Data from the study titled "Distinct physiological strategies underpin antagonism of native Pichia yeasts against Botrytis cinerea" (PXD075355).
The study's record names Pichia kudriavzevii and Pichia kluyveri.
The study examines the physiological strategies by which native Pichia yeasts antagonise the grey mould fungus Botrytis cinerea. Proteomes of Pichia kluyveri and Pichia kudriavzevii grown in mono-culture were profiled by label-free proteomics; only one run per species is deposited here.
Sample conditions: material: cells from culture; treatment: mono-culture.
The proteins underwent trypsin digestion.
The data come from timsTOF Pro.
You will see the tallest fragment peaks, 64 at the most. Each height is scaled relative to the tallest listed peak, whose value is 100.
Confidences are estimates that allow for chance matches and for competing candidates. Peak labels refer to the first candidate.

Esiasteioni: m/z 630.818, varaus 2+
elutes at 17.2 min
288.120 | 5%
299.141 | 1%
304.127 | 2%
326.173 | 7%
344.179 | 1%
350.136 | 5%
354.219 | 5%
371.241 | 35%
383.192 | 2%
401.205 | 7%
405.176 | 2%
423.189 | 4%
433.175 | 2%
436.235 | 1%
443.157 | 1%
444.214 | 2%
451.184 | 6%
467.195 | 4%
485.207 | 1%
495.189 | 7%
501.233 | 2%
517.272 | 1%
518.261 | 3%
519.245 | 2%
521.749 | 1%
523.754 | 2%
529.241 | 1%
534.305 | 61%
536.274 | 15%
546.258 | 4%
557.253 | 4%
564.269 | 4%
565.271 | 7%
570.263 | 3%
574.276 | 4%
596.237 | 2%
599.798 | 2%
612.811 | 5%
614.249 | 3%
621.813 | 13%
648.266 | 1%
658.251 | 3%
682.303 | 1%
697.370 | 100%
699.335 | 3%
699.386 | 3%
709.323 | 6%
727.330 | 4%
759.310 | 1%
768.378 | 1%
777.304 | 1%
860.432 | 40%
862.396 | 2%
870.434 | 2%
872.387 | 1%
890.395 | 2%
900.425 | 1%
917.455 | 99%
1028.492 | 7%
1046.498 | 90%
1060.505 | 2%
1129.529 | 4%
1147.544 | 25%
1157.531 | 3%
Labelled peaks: internal TEG (288.12); b3-H2O (326.17); b3 (344.18); internal EGY (350.14); y3-NH3 (354.22); y3 (371.24); b4-H2O (383.19); b4 (401.21); internal TEGY (451.18); y8²⁺ (523.75); y4 (534.31); a5 (536.27); b5-H2O (546.26); b5 (564.27); y9-H2O²⁺ (565.27); y9²⁺ (574.28); precursor-H2O²⁺ (621.81); y5 (697.37); a6 (699.34); b6-H2O (709.32); b6 (727.33); y6 (860.43); a7 (862.40); b7-H2O (872.39); b7 (890.40); y7-NH3 (900.43); y7 (917.46); y8-H2O (1028.49); y8 (1046.50); y9-H2O (1129.53); y9 (1147.54)
Rank 1: LTEGYYYPVR
Estimated confidence: almost certain, 99%
Modifications: none
Molecular formula: C60H85N13O17
Share of listed intensity explained: 88%
Observed mass: 1259.621 Da
Termini: one end was not made by the enzyme